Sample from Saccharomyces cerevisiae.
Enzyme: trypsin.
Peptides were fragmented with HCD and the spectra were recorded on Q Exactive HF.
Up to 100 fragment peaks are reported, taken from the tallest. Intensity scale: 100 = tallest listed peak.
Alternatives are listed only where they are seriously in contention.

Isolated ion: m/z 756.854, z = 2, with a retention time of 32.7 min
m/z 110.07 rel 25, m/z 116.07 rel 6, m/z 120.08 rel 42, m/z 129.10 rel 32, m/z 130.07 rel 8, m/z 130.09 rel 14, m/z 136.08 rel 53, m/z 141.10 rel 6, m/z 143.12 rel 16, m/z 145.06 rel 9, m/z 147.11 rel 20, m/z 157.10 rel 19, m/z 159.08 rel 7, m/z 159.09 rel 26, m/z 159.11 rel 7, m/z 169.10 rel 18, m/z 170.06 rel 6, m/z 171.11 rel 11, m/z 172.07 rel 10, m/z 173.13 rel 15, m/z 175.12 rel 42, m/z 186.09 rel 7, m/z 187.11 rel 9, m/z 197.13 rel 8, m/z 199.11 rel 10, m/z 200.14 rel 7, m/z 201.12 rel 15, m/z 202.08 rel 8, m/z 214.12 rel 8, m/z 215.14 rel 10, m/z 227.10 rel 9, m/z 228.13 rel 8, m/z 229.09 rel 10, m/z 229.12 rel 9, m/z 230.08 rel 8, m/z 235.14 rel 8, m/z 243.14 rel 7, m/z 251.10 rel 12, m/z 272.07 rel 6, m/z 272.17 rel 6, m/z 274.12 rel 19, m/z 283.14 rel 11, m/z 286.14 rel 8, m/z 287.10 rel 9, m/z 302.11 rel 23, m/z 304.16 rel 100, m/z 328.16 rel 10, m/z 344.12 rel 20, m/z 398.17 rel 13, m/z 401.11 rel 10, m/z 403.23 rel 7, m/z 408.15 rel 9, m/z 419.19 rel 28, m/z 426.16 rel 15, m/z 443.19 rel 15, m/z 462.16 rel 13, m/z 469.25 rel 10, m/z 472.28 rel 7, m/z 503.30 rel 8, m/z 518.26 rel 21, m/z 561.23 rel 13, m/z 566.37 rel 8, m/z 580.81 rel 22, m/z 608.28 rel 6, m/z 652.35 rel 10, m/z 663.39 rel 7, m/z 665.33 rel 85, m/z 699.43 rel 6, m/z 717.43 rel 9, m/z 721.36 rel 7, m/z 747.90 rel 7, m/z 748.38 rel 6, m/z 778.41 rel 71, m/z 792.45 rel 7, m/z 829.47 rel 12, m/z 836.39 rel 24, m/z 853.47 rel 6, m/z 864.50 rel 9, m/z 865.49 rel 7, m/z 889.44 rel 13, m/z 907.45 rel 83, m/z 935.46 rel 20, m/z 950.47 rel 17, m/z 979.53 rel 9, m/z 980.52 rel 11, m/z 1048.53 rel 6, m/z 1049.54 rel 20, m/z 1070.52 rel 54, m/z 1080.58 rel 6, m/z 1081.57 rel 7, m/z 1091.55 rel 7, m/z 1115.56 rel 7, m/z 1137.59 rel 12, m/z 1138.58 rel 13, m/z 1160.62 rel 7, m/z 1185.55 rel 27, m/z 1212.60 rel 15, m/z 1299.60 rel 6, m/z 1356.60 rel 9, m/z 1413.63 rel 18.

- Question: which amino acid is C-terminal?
  Arginine, symbol R.

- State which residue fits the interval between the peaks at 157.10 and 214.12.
  The separation is 57.02, consistent with glycine (G) at residue mass 57.02.

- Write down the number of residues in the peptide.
  It contains 13 residues.

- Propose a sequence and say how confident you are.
  VGGNDYEIFVDER
Assignment confidence: 0.99

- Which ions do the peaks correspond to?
  - F immonium, 120.08
- a2+, 129.10
- Y immonium, 136.08
- b2+, 157.10
- int GN, 172.07
- y1+, 175.12
- int ND-CO, 202.08
- b3+, 214.12
- int EI-CO, 215.14
- int GGN, 229.09
- int ND, 230.08
- int EI, 243.14
- int GND, 287.10
- y2+, 304.16
- b4+, 328.16
- int GGND, 344.12
- y3+, 419.19
- b5-NH3+, 426.16
- b5+, 443.19
- y4+, 518.26
- y5+, 665.33
- y6+, 778.41
- y7-H2O+, 889.44
- y7+, 907.45
- y8+, 1070.52
- y9+, 1185.55
- y10+, 1299.60
- y11+, 1356.60
- y12+, 1413.63

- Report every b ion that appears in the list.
  b2, b3, b4 and b5.